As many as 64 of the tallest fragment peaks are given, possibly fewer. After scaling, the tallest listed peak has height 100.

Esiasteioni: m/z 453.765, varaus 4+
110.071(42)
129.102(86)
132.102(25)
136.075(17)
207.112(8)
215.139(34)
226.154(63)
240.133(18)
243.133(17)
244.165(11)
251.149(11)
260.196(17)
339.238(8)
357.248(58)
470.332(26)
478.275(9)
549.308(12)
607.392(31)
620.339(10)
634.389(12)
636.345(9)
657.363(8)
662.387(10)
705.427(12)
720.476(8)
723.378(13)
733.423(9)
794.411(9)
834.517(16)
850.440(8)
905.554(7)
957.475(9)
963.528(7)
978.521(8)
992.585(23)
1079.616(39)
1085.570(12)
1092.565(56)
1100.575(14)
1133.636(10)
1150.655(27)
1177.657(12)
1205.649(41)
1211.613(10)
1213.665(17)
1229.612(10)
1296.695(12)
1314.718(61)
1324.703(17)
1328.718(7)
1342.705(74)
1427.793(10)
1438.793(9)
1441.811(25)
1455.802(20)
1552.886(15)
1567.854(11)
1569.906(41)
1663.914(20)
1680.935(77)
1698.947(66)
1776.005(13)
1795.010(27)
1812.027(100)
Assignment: LEKKYASSANLHLPKL - confident, 99%
Modified residues: none
Cleavages seen: 15 of 15
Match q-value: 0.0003
Protein: Alpha-1-antiproteinase (SERPINA1, P34955)
Protein positions: 298-313
Species: Bos taurus
Measured neutral mass: 1811.031 Da
Stretches of unproven order: none
Interpreted peaks: y1 at 132.102, y2 at 260.196, y3 at 357.248, y4 at 470.332, y5 at 607.392, y6 at 720.476, y7 at 834.517, y8 at 905.554, y9 at 992.585, y10 at 1079.616, y11 at 1150.655, y12++ at 657.363, y13 at 1441.811, y14 at 1569.906, y15 at 1698.947, b2 at 243.133, b5 at 662.387, b6 at 733.423, b9 at 978.521, b10 at 1092.565, b11 at 1205.649, b12 at 1342.705, b13 at 1455.802, b15 at 1680.935, y3-H2O at 339.238, y11-NH3 at 1133.636, y12-NH3 at 1296.695, y14-NH3 at 1552.886, b12-H2O at 1324.703, b15-NH3 at 1663.914, a2 at 215.139, a5 at 634.389, a6 at 705.427, a11 at 1177.657, a12 at 1314.718, a13 at 1427.793, precursor at 1812.027, internal-PK at 226.154, internal-LH at 251.149, internal-NLHL at 478.275, Imm-H at 110.071, Imm-Y at 136.075

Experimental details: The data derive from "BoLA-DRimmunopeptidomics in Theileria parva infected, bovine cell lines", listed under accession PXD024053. In terms of species, the sample is from Bos taurus. Cell lysis, BoLA-I depletion then BoLA-DR immunoaffinity capture (ILA-21), acid elution, RP-HPLC fractionation with odd/even pooling; nanoLC-MS/MS on PepMap C18, HCD top20 on Orbitrap Fusion Lumos or Q Exactive HF-X. No protease digestion was performed before the peptides were measured.